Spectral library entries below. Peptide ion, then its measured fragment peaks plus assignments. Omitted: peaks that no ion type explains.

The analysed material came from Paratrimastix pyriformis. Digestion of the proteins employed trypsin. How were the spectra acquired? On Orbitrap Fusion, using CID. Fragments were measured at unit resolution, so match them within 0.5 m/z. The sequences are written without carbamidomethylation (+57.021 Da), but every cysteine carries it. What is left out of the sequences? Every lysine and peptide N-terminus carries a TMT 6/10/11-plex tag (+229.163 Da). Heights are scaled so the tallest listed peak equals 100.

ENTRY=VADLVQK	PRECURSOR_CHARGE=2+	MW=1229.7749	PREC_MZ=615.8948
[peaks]
301.3(12) = a1
329.3(20) = b1
376.3(18) = y1
377.1(1) = y1 isotope
400.3(11) = b2
486.3(2) = y2-H2O
504.4(29) = y2
515.3(100) = b3
516.3(6) = b3 isotope
603.3(20) = y3
604.5(1) = y3 isotope
607.1(17) = precursor-H2O++
628.3(17) = b4
716.5(80) = y4
717.6(6) = y4 isotope
727.5(25) = b5
813.5(2) = y5-H2O
831.5(19) = y5
855.7(13) = b6
902.6(42) = y6
How sure: 99%